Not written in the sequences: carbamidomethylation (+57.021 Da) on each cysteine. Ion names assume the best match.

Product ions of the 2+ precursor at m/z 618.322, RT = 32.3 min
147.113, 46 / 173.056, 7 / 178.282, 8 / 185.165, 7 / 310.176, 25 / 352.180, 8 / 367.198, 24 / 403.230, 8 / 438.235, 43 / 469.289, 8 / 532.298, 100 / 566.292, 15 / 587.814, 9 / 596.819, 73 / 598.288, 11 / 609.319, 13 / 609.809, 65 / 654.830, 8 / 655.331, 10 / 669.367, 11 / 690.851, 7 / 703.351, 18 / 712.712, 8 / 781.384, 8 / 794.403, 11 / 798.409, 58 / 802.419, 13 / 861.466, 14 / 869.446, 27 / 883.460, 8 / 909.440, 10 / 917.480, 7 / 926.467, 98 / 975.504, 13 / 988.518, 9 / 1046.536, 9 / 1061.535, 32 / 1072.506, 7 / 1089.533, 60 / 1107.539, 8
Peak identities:
147.113: y1
310.176: y2
367.198: y3
438.235: y4
794.403: y7
532.298: y9^2
173.056: b1
669.367: b5
798.409: b6
869.446: b7
926.467: b8
1089.533: b9
781.384: b6-NH3
909.440: b8-NH3
1072.506: b9-NH3
1061.535: a9
609.319: precursor-H2O^2
609.809: precursor-NH3^2
What it could be:
  (+43.01)-ELRNLEAGYK (fairly high)
Chemical formula: C53H86N16O18; Bonds covered: 7 of 9; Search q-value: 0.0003; Order taken from the database: L2-R3, N4-L5

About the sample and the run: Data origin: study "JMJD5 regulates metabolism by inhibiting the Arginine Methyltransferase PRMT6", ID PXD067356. Species in the dataset: Homo sapiens and Mus musculus. Protease for the digest: trypsin. Which instrument and fragmentation? Orbitrap Fusion Lumos and HCD.